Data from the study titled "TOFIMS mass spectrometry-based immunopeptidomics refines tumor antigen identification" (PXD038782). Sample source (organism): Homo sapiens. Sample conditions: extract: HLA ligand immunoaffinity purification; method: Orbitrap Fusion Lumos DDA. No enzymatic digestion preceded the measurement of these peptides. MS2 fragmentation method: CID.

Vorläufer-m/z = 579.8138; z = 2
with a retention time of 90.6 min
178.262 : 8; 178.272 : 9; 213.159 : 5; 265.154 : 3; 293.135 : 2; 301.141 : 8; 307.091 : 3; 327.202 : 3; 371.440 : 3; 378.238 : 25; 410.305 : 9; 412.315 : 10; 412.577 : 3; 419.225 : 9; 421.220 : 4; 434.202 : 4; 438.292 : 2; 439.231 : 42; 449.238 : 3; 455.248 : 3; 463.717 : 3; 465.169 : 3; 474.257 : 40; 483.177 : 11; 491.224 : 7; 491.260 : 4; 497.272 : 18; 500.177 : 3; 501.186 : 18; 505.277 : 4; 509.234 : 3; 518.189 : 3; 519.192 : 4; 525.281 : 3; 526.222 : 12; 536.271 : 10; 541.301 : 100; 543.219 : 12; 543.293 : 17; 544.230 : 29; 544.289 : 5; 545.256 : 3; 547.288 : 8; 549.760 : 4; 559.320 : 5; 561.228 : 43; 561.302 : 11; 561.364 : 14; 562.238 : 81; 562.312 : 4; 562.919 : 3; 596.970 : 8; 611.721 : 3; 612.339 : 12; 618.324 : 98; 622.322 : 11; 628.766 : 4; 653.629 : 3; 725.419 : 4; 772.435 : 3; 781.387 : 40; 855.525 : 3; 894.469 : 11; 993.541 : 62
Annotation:
265.154 y2
378.238 y3
541.301 y4
612.339 y5
725.419 y6
434.202 b4
547.288 b5
618.324 b6
781.387 b7
894.469 b8
993.541 b9
213.159 LV internal
Likeliest peptide: AYAQLAYLVF (0.99)
Modifications: none | Formula: C58H83N11O14 | Matched intensity: 41% | Protein: Polycystin-2 (PKD2, Q13563) | Residues: 610-619 | Species: Homo sapiens | Residues whose order the peaks leave open: A1-Q4